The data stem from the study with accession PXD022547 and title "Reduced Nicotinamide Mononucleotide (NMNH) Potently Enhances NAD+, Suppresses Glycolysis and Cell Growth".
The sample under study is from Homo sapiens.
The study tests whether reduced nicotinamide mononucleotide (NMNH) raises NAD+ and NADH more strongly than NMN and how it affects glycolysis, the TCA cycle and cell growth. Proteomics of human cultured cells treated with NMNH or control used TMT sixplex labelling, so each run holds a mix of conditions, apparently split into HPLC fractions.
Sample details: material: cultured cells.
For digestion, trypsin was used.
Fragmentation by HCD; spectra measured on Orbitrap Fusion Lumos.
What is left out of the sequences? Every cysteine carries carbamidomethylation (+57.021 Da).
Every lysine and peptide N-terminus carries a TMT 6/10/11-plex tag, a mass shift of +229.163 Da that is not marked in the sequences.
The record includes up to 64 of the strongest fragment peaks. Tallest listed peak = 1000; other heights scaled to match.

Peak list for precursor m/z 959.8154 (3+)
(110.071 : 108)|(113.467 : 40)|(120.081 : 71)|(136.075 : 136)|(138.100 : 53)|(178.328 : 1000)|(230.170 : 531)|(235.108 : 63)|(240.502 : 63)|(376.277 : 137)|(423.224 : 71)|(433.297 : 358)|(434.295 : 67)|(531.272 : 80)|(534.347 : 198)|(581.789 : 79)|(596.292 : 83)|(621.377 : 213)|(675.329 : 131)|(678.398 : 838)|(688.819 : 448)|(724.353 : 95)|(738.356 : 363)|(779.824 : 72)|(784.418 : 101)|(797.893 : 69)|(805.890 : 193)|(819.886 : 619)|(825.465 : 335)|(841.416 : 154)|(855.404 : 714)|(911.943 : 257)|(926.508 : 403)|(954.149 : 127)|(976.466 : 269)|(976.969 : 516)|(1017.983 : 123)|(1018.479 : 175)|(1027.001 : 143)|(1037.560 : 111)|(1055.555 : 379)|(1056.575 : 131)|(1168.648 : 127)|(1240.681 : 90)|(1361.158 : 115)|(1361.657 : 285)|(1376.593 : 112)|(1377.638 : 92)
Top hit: GGEATRMEEGEVYAIETFGSTGK
Probability: 99%
PTMs: only the fixed ones; Precursor error: -0.8 ppm; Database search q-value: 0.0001; Source protein: Methionine aminopeptidase 2 (METAP2, P50579); Organism: Homo sapiens
Explained peaks: 120.08 (imm(F)), 136.08 (imm(Y)), 230.17 (whole tag), 235.11 (int YA), 376.28 (y1), 433.30 (y2), 531.27 (b8(2+)), 534.35 (y3), 621.38 (y4), 678.40 (y5), 688.82 (b11(2+)), 738.36 (b12(2+)), 784.42 (b6-17), 819.89 (b13(2+)), 825.47 (y6), 855.40 (b14(2+)), 911.94 (b15(2+)), 926.51 (y7), 954.15 (p-17(3+)), 976.47 (b16(2+)), 976.97 (b16(2+) iso1), 1017.98 (b17-18(2+)), 1018.48 (b17-17(2+)), 1027.00 (b17(2+)), 1037.56 (y8-18), 1055.56 (y8), 1168.65 (y9)